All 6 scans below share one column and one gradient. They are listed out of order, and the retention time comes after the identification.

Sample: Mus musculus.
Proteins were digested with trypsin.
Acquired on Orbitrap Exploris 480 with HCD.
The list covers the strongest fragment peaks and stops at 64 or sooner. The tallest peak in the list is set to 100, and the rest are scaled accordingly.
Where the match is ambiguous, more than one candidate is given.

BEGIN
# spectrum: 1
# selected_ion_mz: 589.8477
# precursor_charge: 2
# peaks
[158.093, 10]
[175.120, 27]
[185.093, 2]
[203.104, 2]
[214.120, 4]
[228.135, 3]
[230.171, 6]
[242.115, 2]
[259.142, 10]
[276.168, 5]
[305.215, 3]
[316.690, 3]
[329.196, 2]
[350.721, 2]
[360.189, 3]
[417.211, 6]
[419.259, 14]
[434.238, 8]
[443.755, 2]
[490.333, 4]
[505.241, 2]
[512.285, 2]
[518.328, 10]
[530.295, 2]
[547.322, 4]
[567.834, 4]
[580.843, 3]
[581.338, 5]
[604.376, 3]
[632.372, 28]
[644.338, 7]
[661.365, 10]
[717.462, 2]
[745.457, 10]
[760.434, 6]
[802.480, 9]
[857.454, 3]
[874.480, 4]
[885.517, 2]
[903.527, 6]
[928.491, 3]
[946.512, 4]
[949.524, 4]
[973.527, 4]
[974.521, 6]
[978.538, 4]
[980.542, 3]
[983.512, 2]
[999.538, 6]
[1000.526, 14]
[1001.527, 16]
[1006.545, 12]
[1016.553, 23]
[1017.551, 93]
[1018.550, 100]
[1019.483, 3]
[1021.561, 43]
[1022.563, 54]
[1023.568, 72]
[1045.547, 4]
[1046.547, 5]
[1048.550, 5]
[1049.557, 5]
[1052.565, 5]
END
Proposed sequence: [TMTpro]-NVNLGTTR [0.99]
What each peak is: 175.120 [y1]; 276.168 [y2]; 434.238 [y4]; 547.322 [y5]; 661.365 [y6]; 760.434 [y7]; 419.259 [b1]; 518.328 [b2]; 632.372 [b3]; 745.457 [b4]; 802.480 [b5]; 903.527 [b6]; 158.093 [y1-17]; 259.142 [y2-17]; 360.189 [y3-17]; 417.211 [y4-17]; 530.295 [y5-17]; 644.338 [y6-17]; 885.517 [b6-18]; 490.333 [a2]; 604.376 [a3]; 717.462 [a4]; 580.843 [parent-18^2]; 581.338 [parent-17^2]; 305.215 [whole tag]
Recorded at 38.3 min

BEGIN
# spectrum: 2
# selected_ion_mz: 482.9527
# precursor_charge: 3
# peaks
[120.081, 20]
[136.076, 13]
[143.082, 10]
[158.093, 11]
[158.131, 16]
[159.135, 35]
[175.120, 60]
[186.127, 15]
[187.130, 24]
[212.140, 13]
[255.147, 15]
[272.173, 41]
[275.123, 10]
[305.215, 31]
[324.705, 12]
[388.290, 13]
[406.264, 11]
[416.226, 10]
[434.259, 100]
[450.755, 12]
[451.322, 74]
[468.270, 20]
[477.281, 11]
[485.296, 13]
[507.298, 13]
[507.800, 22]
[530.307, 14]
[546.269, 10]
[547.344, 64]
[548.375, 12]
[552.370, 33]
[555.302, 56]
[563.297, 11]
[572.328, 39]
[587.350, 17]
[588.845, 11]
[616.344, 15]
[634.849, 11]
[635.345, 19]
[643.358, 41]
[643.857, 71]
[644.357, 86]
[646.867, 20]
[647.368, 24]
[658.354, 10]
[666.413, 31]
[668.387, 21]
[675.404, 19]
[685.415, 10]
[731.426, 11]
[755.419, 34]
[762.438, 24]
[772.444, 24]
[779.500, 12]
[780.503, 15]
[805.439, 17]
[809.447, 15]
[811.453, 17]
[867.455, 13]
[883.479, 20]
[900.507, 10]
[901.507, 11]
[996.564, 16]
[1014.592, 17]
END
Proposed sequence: [TMTpro]-EIQSLSGRPR [0.99]
What each peak is: 175.120 [y1]; 272.173 [y2]; 485.296 [y4]; 572.328 [y5]; 685.415 [y6]; 772.444 [y7]; 900.507 [y8]; 450.755 [y8^2]; 507.298 [y9^2]; 434.259 [b1]; 547.344 [b2]; 675.404 [b3]; 762.438 [b4]; 158.093 [y1-17]; 255.147 [y2-17]; 468.270 [y4-17]; 555.302 [y5-17]; 668.387 [y6-17]; 755.419 [y7-17]; 883.479 [y8-17]; 996.564 [y9-17]; 406.264 [a1]; 477.281 [parent-17^3]; 305.215 [whole tag]; 901.507 [y8 isotope]
Recorded at 37.0 min

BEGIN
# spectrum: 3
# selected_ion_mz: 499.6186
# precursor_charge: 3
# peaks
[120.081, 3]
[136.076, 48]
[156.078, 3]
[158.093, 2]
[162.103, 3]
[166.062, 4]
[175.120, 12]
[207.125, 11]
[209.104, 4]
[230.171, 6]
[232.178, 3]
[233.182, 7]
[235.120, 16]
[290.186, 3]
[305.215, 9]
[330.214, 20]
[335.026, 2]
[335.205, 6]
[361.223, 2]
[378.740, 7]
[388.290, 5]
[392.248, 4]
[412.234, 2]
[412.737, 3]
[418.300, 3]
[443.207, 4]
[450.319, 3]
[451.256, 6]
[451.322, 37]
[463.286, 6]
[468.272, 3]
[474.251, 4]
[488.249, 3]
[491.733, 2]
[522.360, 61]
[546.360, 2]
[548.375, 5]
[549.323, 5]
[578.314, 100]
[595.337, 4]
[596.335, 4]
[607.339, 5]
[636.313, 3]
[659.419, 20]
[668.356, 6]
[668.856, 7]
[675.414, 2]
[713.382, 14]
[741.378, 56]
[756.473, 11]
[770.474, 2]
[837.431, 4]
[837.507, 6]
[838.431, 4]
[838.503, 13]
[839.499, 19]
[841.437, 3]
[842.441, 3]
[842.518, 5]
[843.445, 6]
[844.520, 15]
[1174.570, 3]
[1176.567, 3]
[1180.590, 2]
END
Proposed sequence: [TMTpro]-SADYPHAK[TMTpro] [0.99]
What each peak is: 451.322 [y1]; 522.360 [y2]; 659.419 [y3]; 330.214 [y3^2]; 756.473 [y4]; 378.740 [y4^2]; 392.248 [b1]; 463.286 [b2]; 578.314 [b3]; 741.378 [b4]; 838.431 [b5]; 488.249 [b6^2]; 713.382 [a4]; 207.125 [internal PH-28]; 209.104 [internal HA]; 235.120 [internal PH]; 136.076 [immonium Y]; 305.215 [whole tag]
Recorded at 34.7 min

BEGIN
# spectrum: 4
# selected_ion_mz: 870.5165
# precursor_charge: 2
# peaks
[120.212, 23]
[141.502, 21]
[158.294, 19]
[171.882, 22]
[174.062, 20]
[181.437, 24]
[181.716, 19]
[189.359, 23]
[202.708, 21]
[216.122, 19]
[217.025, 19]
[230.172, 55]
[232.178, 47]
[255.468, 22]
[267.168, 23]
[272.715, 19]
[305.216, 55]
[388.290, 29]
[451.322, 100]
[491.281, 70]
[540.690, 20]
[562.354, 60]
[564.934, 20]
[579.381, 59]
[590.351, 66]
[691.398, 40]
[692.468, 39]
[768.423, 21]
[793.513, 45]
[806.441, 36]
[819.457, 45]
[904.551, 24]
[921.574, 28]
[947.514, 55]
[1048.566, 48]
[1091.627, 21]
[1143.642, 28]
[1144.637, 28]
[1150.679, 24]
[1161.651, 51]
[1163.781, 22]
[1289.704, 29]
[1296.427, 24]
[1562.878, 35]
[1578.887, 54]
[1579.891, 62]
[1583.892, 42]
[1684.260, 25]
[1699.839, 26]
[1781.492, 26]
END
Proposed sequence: [TMTpro]-GEVTQQTIQK[TMTpro] [0.99]
What each peak is: 451.322 [y1]; 579.381 [y2]; 692.468 [y3]; 793.513 [y4]; 921.574 [y5]; 1150.679 [y7]; 491.281 [b2]; 590.351 [b3]; 691.398 [b4]; 819.457 [b5]; 947.514 [b6]; 1048.566 [b7]; 1161.651 [b8]; 1289.704 [b9]; 904.551 [y5-17]; 1143.642 [b8-18]; 562.354 [a3]; 305.216 [whole tag]; 1144.637 [b8-18 isotope]
Recorded at 73.9 min

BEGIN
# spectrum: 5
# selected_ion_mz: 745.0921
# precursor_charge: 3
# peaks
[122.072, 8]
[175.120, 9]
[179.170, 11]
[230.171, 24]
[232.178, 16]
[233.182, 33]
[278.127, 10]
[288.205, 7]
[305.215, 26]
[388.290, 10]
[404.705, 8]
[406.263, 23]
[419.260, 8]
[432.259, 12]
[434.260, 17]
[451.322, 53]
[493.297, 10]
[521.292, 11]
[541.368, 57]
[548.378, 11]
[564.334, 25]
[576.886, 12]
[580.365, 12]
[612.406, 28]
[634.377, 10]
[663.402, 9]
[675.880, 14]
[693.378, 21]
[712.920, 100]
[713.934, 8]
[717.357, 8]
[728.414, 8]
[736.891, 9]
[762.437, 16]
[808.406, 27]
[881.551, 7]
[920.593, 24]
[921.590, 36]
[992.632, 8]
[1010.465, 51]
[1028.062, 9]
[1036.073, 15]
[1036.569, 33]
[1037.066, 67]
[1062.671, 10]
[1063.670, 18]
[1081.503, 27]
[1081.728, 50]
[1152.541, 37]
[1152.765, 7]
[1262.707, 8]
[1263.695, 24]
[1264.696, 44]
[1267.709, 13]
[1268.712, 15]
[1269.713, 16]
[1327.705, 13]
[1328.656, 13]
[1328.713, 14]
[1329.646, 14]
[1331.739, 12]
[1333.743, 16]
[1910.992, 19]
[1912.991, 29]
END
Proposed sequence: [TMTpro]-TSAEDSDAAPTK[TMTpro]K[TMTpro] [0.99]
What each peak is: 451.322 [y1]; 1081.728 [y4]; 541.368 [y4^2]; 1152.765 [y5]; 576.886 [y5^2]; 612.406 [y6^2]; 406.263 [b1]; 493.297 [b2]; 564.334 [b3]; 693.378 [b4]; 808.406 [b5]; 1010.465 [b7]; 1081.503 [b8]; 1152.541 [b9]; 762.437 [y9-17^2]; 305.215 [whole tag]
Recorded at 50.9 min

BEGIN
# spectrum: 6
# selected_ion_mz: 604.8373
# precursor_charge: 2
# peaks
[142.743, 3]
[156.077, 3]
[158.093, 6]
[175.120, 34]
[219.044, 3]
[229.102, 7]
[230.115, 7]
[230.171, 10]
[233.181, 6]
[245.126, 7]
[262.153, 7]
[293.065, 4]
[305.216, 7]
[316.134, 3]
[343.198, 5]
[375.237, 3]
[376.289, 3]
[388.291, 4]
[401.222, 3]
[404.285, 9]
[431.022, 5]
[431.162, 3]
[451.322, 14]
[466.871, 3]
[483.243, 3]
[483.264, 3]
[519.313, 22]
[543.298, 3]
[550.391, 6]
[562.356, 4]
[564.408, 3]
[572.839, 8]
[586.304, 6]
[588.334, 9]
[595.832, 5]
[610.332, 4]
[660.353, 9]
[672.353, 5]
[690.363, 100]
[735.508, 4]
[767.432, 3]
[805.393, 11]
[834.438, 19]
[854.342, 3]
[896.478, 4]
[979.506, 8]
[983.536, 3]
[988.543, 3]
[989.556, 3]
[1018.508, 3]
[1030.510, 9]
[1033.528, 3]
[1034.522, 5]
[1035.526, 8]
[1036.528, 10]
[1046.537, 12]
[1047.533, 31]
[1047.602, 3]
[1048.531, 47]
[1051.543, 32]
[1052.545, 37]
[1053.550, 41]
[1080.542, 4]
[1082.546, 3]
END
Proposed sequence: [TMTpro]-VDSPMLSR [0.95]
What each peak is: 175.120 [y1]; 262.153 [y2]; 375.237 [y3]; 690.363 [y6]; 805.393 [y7]; 404.285 [b1]; 519.313 [b2]; 834.438 [b5]; 158.093 [y1-17]; 245.126 [y2-17]; 586.304 [y5-17]; 672.353 [y6-18]; 588.334 [b3-18]; 376.289 [a1]; 595.832 [parent-18^2]; 316.134 [internal SPM]; 431.162 [internal DSPM]; 305.216 [whole tag]
Recorded at 69.0 min